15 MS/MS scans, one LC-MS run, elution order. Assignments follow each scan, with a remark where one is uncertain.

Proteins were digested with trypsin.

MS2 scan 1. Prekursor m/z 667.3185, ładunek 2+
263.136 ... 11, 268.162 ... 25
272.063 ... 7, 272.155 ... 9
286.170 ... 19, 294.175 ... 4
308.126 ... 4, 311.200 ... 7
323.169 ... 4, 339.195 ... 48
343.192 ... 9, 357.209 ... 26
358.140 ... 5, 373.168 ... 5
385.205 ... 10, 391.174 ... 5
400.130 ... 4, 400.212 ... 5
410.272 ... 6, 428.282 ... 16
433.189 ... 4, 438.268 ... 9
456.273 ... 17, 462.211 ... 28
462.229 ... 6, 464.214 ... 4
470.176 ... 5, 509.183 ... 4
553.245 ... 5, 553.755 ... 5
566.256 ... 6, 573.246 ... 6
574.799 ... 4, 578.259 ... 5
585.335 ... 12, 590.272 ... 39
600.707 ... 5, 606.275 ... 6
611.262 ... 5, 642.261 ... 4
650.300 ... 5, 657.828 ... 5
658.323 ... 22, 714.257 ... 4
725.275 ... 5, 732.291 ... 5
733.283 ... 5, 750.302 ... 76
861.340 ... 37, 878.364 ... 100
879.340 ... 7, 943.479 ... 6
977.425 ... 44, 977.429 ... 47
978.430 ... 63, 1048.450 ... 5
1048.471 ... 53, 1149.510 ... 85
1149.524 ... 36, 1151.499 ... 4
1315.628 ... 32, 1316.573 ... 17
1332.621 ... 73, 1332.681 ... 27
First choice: AITAVQC[Carbamidomethyl]QAEDK, probability 99%
Elemental formula: C54H92N16O21S
Share of listed intensity explained: 54%
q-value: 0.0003
Peak annotations: {"y3": 391.17, "y4": 462.21, "y5": 590.27, "y6": 750.30, "y7": 878.36, "y8": 977.43, "y9": 1048.47, "y10": 1149.52, "b3": 286.17, "b4": 357.21, "b5": 456.27, "b9": 943.48, "y3-H2O": 373.17, "y5-NH3": 573.25, "y6-H2O": 732.29, "y6-NH3": 733.28, "y7-NH3": 861.34, "y10-H2O^2+": 566.26, "b3-H2O": 268.16, "b4-H2O": 339.20, "b5-H2O": 438.27, "a5": 428.28, "precursor-H2O^2+": 658.32}

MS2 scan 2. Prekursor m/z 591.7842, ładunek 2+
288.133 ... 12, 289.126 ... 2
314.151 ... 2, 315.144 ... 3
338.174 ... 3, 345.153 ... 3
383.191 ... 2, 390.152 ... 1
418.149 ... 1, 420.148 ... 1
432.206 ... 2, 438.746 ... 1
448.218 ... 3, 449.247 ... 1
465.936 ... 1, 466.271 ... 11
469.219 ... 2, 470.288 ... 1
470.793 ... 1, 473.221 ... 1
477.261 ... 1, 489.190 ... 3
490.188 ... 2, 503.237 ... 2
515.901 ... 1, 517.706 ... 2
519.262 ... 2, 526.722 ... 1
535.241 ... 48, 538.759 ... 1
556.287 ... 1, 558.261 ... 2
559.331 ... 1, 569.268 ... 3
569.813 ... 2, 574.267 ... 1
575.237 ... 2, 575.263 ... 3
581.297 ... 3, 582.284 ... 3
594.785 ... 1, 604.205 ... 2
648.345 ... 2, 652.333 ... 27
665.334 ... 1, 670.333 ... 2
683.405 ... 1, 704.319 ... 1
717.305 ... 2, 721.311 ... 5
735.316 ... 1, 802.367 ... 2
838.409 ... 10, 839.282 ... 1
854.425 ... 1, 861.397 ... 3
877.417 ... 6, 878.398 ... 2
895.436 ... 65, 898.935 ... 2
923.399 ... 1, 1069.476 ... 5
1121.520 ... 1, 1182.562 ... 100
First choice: unassigned

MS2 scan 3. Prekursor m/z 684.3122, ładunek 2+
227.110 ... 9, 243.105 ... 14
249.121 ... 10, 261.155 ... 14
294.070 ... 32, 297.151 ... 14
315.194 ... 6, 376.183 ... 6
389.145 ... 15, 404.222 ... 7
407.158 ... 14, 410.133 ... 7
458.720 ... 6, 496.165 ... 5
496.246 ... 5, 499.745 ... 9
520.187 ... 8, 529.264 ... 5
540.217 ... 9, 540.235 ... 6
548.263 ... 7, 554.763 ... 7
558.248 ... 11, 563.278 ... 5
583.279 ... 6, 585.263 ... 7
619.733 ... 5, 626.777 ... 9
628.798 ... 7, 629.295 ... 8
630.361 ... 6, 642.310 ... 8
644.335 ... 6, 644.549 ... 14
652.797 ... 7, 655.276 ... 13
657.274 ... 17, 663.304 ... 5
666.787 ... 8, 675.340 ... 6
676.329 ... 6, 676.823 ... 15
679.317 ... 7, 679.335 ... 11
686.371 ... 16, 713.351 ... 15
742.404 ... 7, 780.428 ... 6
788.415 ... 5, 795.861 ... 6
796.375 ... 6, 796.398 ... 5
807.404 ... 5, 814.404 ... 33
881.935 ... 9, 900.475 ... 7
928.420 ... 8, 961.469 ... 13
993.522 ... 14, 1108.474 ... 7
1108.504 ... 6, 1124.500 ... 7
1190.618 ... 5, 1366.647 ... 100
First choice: ADAVREATFQME, probability 65%
Peak annotations: {"y3": 407.16, "y5": 655.28, "b6": 642.31, "b7": 713.35, "b8": 814.40, "b9": 961.47, "y3-H2O": 389.15, "b5-NH3": 496.25, "b8-H2O": 796.40}

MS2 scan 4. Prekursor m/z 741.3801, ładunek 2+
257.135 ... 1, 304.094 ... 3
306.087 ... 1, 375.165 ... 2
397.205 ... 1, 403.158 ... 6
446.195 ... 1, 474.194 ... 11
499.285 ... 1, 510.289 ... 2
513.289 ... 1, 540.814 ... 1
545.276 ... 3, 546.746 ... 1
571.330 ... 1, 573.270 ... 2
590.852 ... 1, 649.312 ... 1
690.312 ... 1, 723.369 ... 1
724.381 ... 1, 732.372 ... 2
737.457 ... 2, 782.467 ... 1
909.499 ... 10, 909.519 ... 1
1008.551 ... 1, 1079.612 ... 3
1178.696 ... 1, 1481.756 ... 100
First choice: [Carbamyl]-MEVAVGDKVIYSK, probability 85%
Elemental formula: C65H108N16O21S
Share of listed intensity explained: 88%
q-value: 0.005
Peak annotations: {"y3": 397.21, "y4": 510.29, "y6": 737.46, "y8": 909.50, "y9": 1008.55, "y10": 1079.61, "y11": 1178.70, "b2": 304.09, "b3": 403.16, "b4": 474.19, "b5": 573.27, "a3": 375.17, "precursor-H2O^2+": 732.37, "precursor": 1481.76}

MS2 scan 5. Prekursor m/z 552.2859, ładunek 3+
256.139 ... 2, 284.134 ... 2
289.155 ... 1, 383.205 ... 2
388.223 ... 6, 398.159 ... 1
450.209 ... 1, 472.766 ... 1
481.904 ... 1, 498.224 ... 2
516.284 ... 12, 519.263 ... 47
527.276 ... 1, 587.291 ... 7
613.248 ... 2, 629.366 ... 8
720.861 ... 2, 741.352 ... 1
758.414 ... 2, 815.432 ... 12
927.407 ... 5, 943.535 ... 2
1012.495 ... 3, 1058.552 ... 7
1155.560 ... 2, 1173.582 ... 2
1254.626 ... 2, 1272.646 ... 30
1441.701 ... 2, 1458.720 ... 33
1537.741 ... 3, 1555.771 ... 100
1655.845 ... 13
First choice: VPWVDDNGK[Carbamidomethyl]VQVNK, probability 25%; VPWVDD[Carbamidomethyl]NGKVQVNK, probability 5%
Peak annotations for the leading candidate: {"y8": 943.54, "y9": 1058.55, "y10": 1173.58, "y10^2+": 587.29, "y11": 1272.65, "y12": 1458.72, "y13": 1555.77, "y13^3+": 519.26, "b3": 383.21, "y10-H2O": 1155.56, "y11-H2O": 1254.63, "y12-NH3": 1441.70, "y12-H2O^2+": 720.86}

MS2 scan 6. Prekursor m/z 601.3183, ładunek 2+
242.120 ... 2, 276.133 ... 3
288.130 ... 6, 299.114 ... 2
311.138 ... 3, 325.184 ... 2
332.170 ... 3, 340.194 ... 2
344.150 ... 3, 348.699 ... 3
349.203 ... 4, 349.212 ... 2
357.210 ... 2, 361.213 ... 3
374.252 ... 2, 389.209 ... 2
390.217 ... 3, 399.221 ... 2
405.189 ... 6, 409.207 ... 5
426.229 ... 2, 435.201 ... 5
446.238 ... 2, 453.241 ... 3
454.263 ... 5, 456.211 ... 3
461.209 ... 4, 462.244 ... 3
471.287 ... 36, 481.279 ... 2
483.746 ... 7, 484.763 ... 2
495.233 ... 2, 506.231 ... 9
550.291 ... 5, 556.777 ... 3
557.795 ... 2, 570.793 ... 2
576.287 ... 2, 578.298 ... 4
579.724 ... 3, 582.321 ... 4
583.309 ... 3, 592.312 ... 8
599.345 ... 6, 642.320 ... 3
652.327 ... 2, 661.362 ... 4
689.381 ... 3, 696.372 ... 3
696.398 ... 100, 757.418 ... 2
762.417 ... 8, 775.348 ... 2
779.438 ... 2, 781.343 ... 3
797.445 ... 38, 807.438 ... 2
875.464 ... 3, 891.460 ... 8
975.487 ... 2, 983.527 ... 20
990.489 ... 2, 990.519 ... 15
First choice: AFWTPQPNLK, probability 99%
Elemental formula: C58H84N14O14
Share of listed intensity explained: 66%
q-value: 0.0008
Peak annotations: {"y4": 471.29, "y5": 599.35, "y6": 696.40, "y6^2+": 348.70, "y7": 797.45, "y7^2+": 399.22, "y8": 983.53, "b3": 405.19, "b4": 506.23, "y3-NH3": 357.21, "y4-NH3": 454.26, "y5-NH3": 582.32, "y7-H2O": 779.44, "y7-H2O^2+": 390.22, "y8-NH3^2+": 483.75, "precursor-H2O^2+": 592.31, "WT internal": 288.13, "PNL internal": 325.18, "FWT internal": 435.20, "QPNL internal": 453.24, "PQPNL internal": 550.29}

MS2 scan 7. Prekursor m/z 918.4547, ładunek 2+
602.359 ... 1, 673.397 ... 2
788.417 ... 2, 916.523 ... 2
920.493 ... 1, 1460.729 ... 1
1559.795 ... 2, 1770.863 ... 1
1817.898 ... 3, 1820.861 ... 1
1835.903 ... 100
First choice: FEVDNDSLKDAVQSIR, probability 90%
Elemental formula: C78H126N22O29
Share of listed intensity explained: 94%
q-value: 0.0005
Peak annotations: {"y5": 602.36, "y6": 673.40, "y7": 788.42, "y8": 916.52, "y13": 1460.73, "y14": 1559.80, "precursor": 1835.90}

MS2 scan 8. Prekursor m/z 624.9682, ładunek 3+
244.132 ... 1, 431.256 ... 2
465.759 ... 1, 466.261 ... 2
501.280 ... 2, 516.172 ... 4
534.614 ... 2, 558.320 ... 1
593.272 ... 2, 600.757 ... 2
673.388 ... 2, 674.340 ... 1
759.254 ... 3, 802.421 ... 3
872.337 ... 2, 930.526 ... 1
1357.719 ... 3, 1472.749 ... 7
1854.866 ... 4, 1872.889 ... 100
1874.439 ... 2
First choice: C[Pyro-carbamidomethyl]EKDGGELAKELENLGK, probability 70%
Peak annotations: {"y4": 431.26, "y6": 673.39, "y7": 802.42, "y8": 930.53, "y8^2+": 465.76, "y9^2+": 501.28, "y13": 1357.72, "y14": 1472.75, "b4": 516.17, "b7": 759.25, "b8": 872.34, "b11^2+": 600.76, "precursor": 1872.89}

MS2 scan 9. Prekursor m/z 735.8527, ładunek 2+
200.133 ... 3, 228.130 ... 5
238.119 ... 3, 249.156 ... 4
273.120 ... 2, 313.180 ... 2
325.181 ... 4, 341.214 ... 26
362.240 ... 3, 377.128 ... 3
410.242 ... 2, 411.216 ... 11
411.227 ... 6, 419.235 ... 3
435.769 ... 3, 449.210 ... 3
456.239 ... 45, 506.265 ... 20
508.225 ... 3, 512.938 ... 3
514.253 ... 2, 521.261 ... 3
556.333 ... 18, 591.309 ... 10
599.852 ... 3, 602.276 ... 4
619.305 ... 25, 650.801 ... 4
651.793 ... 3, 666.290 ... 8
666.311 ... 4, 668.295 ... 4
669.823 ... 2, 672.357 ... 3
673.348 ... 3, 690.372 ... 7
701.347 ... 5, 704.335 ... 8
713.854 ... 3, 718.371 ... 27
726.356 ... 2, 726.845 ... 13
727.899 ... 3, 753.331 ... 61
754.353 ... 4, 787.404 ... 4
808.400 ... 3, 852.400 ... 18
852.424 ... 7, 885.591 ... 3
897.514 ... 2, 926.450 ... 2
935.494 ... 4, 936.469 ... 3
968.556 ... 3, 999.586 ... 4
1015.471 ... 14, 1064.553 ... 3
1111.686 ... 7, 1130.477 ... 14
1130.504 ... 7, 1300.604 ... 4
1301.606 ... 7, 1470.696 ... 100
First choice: [Carbamidomethyl]-IGLDYVSC[Carbamidomethyl]SPFR, probability 85%
Elemental formula: C65H99N17O20S
Share of listed intensity explained: 66%
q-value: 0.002
Peak annotations: {"y3": 419.24, "y4": 506.27, "y5": 666.31, "y6": 753.33, "y7": 852.40, "y8": 1015.47, "y8^2+": 508.23, "y9": 1130.50, "y11": 1300.60, "y11^2+": 650.80, "b2": 228.13, "b3": 341.21, "b4": 456.24, "b5": 619.31, "b6": 718.37, "b7-H2O": 787.40, "a5": 591.31, "precursor-H2O^2+": 726.85, "precursor": 1470.70}

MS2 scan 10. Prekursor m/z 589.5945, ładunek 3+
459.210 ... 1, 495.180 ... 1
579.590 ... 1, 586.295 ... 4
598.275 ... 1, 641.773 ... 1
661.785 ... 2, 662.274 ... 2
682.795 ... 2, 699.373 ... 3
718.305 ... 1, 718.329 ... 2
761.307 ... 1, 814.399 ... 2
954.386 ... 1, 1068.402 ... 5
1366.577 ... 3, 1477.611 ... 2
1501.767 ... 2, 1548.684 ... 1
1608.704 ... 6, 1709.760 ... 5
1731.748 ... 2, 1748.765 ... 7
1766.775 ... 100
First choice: GTLEGDIAASDITFYR plus a calcium ion in place of two protons (+37.947 Da), site not determined, probability 40%
Peak annotations: {"y4": 586.30, "y5": 699.37, "y6": 814.40, "y12": 1366.58, "y14": 1608.70, "y15": 1709.76, "b11": 1068.40, "y13-H2O": 1477.61, "precursor": 1766.78}

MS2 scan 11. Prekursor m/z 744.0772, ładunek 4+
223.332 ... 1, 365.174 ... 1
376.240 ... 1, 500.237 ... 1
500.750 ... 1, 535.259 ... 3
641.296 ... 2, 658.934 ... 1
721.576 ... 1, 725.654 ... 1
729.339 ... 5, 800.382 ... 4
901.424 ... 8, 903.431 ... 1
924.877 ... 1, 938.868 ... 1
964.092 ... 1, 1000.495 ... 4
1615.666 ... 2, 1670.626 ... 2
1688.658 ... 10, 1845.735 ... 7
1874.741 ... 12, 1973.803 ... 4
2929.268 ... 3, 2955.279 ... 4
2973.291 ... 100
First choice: SGSFYHTC[Carbamidomethyl]GGSLIAPDWVVTAGHC[Carbamidomethyl]ISR with a calcium ion in place of two protons (+37.947 Da) (unlocalised), probability 40%
Peak annotations: {"y4": 535.26, "y6": 729.34, "y6^2+": 365.17, "y7": 800.38, "y8": 901.42, "y9": 1000.50, "y9^2+": 500.75, "b16": 1688.66, "b17": 1874.74, "b18": 1973.80, "precursor": 2973.29}

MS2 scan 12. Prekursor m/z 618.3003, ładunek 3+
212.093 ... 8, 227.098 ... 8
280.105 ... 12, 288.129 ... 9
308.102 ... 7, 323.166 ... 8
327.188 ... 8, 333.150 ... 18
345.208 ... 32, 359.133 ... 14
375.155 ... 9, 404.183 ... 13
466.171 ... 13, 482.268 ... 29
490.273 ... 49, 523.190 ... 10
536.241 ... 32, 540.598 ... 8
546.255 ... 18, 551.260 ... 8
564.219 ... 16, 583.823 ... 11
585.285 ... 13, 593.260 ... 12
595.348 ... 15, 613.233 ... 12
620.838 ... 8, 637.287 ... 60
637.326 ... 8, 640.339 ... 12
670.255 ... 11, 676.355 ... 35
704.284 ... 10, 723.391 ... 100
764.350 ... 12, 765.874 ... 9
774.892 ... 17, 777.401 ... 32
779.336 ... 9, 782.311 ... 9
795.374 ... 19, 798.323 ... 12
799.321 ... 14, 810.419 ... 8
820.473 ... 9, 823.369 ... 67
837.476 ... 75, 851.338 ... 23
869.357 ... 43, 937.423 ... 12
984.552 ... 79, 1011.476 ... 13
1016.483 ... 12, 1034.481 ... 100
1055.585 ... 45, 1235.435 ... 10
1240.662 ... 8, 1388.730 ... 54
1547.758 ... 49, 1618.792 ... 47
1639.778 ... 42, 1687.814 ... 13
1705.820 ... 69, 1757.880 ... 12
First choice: FSAC[Carbamidomethyl]FGQAFLELHPTK, probability 99%
Elemental formula: C86H125N21O23S
Share of listed intensity explained: 39%
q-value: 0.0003
Peak annotations: {"y3": 345.21, "y4": 482.27, "y5": 595.35, "y7": 837.48, "y8": 984.55, "y9": 1055.59, "y11": 1240.66, "y11^2+": 620.84, "y13": 1547.76, "y14": 1618.79, "y15": 1705.82, "b4": 466.17, "b5": 613.23, "b6": 670.26, "b7": 798.32, "b8": 869.36, "y10-NH3^2+": 583.82, "y13-NH3^2+": 765.87, "y15-H2O": 1687.81, "b3-H2O": 288.13, "b8-H2O": 851.34}

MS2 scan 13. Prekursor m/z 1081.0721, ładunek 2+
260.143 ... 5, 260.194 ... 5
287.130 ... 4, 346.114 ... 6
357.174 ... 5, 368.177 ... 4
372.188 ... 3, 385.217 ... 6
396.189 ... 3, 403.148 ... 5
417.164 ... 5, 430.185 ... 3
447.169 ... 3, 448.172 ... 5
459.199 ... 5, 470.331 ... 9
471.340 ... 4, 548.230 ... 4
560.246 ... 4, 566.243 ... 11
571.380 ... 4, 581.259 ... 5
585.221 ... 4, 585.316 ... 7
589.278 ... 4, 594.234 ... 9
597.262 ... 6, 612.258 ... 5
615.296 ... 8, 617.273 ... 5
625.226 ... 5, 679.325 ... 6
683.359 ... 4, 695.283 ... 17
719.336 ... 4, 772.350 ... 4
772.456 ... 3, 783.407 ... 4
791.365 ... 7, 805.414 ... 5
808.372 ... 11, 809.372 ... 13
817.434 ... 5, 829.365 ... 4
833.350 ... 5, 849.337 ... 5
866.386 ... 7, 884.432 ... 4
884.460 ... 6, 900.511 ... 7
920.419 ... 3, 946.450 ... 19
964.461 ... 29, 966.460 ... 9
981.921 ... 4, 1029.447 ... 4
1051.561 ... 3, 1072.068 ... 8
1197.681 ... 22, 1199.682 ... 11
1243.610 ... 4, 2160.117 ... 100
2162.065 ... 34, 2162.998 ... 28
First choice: TFTTDEIGVPTVGANSTPLIK, probability 90%
Elemental formula: C96H157N23O33
Share of listed intensity explained: 28%
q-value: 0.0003
Peak annotations: {"y2": 260.19, "y4": 470.33, "y5": 571.38, "y7": 772.46, "y9": 900.51, "y12": 1197.68, "b5": 566.24, "b6": 695.28, "b7": 808.37, "b9": 964.46, "b5-H2O": 548.23, "b9-H2O": 946.45, "b12-H2O": 1243.61, "precursor-H2O^2+": 1072.07, "TTDE internal": 447.17}

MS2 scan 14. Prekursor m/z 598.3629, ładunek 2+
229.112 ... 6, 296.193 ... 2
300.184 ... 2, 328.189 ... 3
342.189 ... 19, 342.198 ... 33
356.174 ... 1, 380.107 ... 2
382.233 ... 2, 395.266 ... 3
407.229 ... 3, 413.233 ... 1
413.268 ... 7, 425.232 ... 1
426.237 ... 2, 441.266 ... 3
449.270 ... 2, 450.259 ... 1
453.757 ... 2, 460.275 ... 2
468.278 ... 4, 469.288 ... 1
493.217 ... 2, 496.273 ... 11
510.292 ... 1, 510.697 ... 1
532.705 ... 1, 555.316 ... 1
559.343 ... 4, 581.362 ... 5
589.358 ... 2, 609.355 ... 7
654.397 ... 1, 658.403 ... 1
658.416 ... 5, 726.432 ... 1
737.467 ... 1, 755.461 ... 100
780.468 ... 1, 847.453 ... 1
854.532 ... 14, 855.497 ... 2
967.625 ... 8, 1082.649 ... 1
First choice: IDIVPVVEALK, probability 99%
Elemental formula: C56H98N12O16
Share of listed intensity explained: 71%
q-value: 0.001
Peak annotations: {"y4": 460.28, "y5": 559.34, "y6": 658.42, "y7": 755.46, "y8": 854.53, "y9": 967.63, "y10": 1082.65, "b3": 342.20, "b4": 441.27, "y7-H2O": 737.47, "precursor-H2O^2+": 589.36, "VPVV internal": 395.27, "PVVEA internal": 496.27, "PVVEAL internal": 609.36}

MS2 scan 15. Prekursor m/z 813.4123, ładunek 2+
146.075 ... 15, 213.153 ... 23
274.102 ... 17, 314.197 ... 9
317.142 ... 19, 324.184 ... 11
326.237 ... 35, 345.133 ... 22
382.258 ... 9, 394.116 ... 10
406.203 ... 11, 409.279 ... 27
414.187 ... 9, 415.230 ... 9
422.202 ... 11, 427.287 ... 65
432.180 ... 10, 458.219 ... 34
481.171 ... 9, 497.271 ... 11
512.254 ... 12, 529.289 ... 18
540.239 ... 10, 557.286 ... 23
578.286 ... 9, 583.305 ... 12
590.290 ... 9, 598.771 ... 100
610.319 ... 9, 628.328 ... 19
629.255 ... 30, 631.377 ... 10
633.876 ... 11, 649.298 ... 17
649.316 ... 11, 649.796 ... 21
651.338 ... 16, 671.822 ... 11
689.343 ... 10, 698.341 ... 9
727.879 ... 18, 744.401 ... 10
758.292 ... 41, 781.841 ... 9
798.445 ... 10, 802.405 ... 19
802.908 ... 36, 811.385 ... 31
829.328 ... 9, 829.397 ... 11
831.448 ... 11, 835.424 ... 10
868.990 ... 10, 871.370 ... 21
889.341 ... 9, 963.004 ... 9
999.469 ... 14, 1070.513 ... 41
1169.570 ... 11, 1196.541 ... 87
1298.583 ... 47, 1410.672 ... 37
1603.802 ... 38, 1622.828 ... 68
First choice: IVLTPDLLEYMC[Carbamidomethyl]R via the M+3 peak, probability 99%
Elemental formula: C72H119N17O21S2
Share of listed intensity explained: 41%
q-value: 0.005
Peak annotations: {"y4": 629.26, "y5": 758.29, "y6": 871.37, "y9": 1196.54, "y9^2+": 598.77, "y10^2+": 649.30, "y11": 1410.67, "b4": 427.29, "b4-H2O": 409.28, "precursor-H2O^2+": 802.91, "precursor": 1622.83, "y10^2+ isotope": 649.80}